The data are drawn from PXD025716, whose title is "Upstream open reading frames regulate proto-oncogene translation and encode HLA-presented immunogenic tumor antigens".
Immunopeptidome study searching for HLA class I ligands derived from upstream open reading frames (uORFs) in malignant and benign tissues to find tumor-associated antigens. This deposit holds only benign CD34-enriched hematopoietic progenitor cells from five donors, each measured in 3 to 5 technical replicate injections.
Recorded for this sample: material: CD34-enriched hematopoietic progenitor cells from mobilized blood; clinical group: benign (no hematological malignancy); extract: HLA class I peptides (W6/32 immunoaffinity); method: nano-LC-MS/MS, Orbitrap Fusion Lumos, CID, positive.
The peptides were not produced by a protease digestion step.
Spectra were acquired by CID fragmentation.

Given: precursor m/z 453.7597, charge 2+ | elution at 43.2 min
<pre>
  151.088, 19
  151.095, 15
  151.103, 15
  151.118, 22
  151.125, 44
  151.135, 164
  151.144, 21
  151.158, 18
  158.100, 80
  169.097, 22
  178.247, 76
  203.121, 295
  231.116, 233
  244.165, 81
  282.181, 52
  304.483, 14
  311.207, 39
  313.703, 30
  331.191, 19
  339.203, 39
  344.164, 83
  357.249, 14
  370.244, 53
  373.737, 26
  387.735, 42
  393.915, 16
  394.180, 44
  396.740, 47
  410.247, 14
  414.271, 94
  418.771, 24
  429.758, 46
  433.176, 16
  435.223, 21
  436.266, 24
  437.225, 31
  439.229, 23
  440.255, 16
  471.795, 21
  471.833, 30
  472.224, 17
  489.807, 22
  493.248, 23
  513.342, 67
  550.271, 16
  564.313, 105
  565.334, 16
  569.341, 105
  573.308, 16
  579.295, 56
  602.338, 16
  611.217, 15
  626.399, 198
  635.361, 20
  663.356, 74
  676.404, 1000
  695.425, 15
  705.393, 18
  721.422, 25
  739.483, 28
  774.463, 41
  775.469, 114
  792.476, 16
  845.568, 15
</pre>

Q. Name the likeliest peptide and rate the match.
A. MVYVGIPK (secure)

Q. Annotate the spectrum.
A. a(2) 203.121, b(2) 231.116, y(2) 244.165, y(3) 357.249, b(3) 394.180, y(4) 414.271, b(4) 493.248, y(5) 513.342, b(5) 550.271, a(6) 635.361, b(6) 663.356, y(6) 676.404, y(7) 775.469

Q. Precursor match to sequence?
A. m/z (calc) = 453.7595; error = +0.4 ppm.

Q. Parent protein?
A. Lysine-specific demethylase 3A (KDM3A, Q9Y4C1), residues 1130 to 1137.

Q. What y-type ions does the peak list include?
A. y2, y3, y4, y5, y6 and y7.

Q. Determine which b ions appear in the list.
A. b2, b3, b4, b5 and b6.